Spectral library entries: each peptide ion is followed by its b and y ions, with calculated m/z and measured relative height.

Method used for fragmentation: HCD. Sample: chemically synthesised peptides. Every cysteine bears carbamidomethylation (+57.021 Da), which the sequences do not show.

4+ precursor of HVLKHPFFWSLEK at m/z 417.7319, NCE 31
147.113,44 (y1)
195.123,3 (y3²⁺)
237.135,64 (b2)
238.639,5 (y4²⁺)
276.155,51 (y2)
308.190,10 (b5²⁺)
350.219,11 (b3)
356.716,6 (b6²⁺)
389.239,57 (y3)
398.219,4 (b9³⁺)
430.250,23 (b7²⁺)
476.271,100 (y4)
478.314,7 (b4)
503.785,39 (b8²⁺)
596.824,5 (b9²⁺)
615.373,2 (b5)
640.340,4 (b10²⁺)
662.351,15 (y5)
809.419,6 (y6)
956.488,1 (y7)

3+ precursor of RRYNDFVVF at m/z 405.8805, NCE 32
166.086,35 (y1)
295.662,2 (b4²⁺)
353.175,100 (b5²⁺)
426.709,37 (b6²⁺)
476.243,20 (b7²⁺)
525.778,2 (b8²⁺)
705.343,2 (b5)
852.411,5 (b6)
951.480,2 (b7)

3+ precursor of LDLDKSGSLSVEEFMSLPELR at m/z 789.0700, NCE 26
175.119,8 (y1)
229.118,14 (b2)
288.203,12 (y2)
342.202,5 (b3)
417.246,3 (y3)
457.229,3 (b4)
508.767,6 (b10²⁺)
514.298,100 (y4)
558.301,5 (b11²⁺)
585.324,4 (b5)
622.822,12 (b12²⁺)
627.382,30 (y5)
687.343,44 (b13²⁺)
714.414,87 (y6)
760.878,9 (b14²⁺)
845.455,56 (y7)
869.914,4 (b16²⁺)
929.494,10 (b9)
992.523,35 (y8)
1012.504,4 (y18²⁺)
1115.594,12 (b11)
1121.566,17 (y9)
1244.637,8 (b12)
1250.609,10 (y10)
1373.679,14 (b13)

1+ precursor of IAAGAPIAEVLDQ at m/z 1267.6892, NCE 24
147.076,1 (y1)
262.103,1 (y2)
313.187,1 (b4)
375.187,2 (y3)
384.224,10 (b5)
474.256,3 (y4)
481.277,10 (b6)
594.361,31 (b7)
603.298,3 (y5)
665.398,29 (b8)
674.336,12 (y6)
787.420,1 (y7)
794.441,47 (b9)
884.472,96 (y8)
893.509,100 (b10)
955.509,8 (y9)
1006.593,49 (b11)
1012.531,12 (y10)
1083.568,18 (y11)
1121.620,49 (b12)
1154.605,2 (y12)

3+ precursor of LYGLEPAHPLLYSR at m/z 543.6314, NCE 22
277.155,13 (b2)
334.176,4 (b3)
374.721,1 (y6²⁺)
425.214,1 (y3)
441.229,1 (b8²⁺)
443.251,1 (y7²⁺)
447.260,1 (b4)
478.769,1 (y8²⁺)
527.296,13 (y9²⁺)
538.298,1 (y4)
576.303,1 (b5)
591.817,8 (y10²⁺)
648.359,4 (y11²⁺)
676.870,100 (y12²⁺)
748.435,3 (y6)
758.401,18 (y13²⁺)
881.452,1 (b8)
885.494,1 (y7)
1053.584,1 (y9)

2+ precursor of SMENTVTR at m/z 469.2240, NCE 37
175.119,35 (y1)
219.080,22 (b2)
276.167,30 (y2)
348.122,3 (b3)
375.235,18 (y3)
476.283,28 (y4)
590.326,61 (y5)
719.368,100 (y6)
850.409,4 (y7)

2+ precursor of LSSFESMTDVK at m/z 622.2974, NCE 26
147.113,9 (y1)
201.123,41 (b2)
246.181,21 (y2)
288.155,5 (b3)
361.208,6 (y3)
405.189,1 (y7²⁺)
435.224,2 (b4)
462.256,12 (y4)
478.723,7 (y8²⁺)
522.239,7 (y9²⁺)
564.266,3 (b5)
565.755,4 (y10²⁺)
593.296,11 (y5)
651.298,1 (b6)
680.328,59 (y6)
782.339,1 (b7)
809.371,67 (y7)
956.439,38 (y8)
998.414,3 (b9)
1043.471,100 (y9)
1130.503,48 (y10)

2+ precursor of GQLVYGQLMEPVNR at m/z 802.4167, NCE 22
175.119,6 (y1)
186.087,25 (b2)
289.162,7 (y2)
299.171,60 (b3)
388.230,1 (y3)
398.240,38 (b4)
485.283,81 (y4)
561.303,23 (b5)
603.800,7 (y10²⁺)
614.326,35 (y5)
618.325,6 (b6)
653.335,11 (y11²⁺)
709.877,16 (y12²⁺)
745.366,42 (y6)
746.383,16 (b7)
858.450,31 (y7)
859.467,24 (b8)
986.509,13 (y8)
990.508,16 (b9)
1043.530,65 (y9)
1119.550,31 (b10)
1206.594,100 (y10)
1216.603,1 (b11)
1305.662,25 (y11)
1315.672,3 (b12)
1418.746,6 (y12)
1429.714,3 (b13)

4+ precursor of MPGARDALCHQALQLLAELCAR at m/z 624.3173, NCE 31
175.119,10 (y1)
246.156,3 (y2)
260.139,2 (y4²⁺)
360.179,3 (y6²⁺)
406.187,18 (y3)
436.869,2 (b12³⁺)
474.564,3 (b13³⁺)
517.250,20 (b14³⁺)
519.271,31 (y4)
554.945,4 (b15³⁺)
619.282,12 (b11²⁺)
648.313,39 (y5)
654.800,23 (b12²⁺)
661.336,2 (y17³⁺)
693.382,1 (y12²⁺)
711.342,37 (b13²⁺)
719.350,84 (y6)
775.372,100 (b14²⁺)
788.407,4 (y21³⁺)
812.408,3 (b8)
831.914,69 (b15²⁺)
832.435,80 (y7)
888.456,7 (b16²⁺)
923.974,6 (b17²⁺)
945.519,5 (y8)
972.439,2 (b9)
988.496,5 (b18²⁺)
1109.498,1 (b10)

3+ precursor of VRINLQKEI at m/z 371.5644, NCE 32
132.102,18 (y1)
242.156,5 (b4²⁺)
256.177,35 (b2)
261.145,3 (y2)
298.698,2 (b5²⁺)
369.261,17 (b3)
389.239,20 (y3)
483.304,100 (b4)
491.296,7 (b8²⁺)
517.298,6 (y4)
596.388,19 (b5)
724.446,18 (b6)
852.541,2 (b7)

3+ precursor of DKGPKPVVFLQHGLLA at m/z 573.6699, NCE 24
203.139,35 (y2)
244.129,5 (b2)
361.713,3 (b7²⁺)
376.227,2 (y7²⁺)
411.248,13 (b8²⁺)
449.761,5 (y8²⁺)
484.782,8 (b9²⁺)
499.295,2 (y9²⁺)
510.303,2 (y5)
526.298,2 (b5)
541.324,5 (b10²⁺)
597.356,1 (y11²⁺)
638.362,6 (y6)
673.883,2 (b12²⁺)
702.393,10 (b13²⁺)
722.420,4 (b7)
738.440,11 (y14²⁺)
751.446,7 (y7)
758.935,100 (b14²⁺)
815.477,42 (b15²⁺)
821.488,8 (b8)
898.515,12 (y8)
968.556,2 (b9)
997.583,2 (y9)